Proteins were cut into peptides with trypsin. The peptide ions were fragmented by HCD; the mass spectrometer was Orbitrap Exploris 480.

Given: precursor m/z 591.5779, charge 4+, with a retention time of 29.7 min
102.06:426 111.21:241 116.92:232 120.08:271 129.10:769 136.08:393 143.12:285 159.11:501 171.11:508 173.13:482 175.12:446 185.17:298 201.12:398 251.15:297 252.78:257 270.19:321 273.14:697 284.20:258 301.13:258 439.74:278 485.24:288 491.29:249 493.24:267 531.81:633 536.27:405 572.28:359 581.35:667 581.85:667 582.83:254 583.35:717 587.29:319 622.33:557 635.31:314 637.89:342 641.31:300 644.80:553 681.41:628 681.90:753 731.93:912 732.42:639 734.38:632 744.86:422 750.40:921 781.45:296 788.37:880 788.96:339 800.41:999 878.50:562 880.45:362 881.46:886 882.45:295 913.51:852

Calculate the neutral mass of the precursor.
Evaluating 4 × (m/z − 1.00728) gives 2362.282 Da.

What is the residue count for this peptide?
Length: 21 residues.

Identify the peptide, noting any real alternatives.
1. HLAYSSELTSLVALKQANYVR 0.99

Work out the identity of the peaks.
imm(E) (102.06), imm(Y) (136.08), y1 (175.12), b2 (251.15), int(LVA) (284.20), y7++ (439.74), y9++ (531.81), b10-H2O++ (536.27), b5 (572.28), y10++ (581.35), y10++ iso1 (581.85), y5 (622.33), y11++ (637.89), b6-H2O (641.31), y12++ (681.41), y13++ (731.93), y6 (750.40), b7 (788.37), y7 (878.50)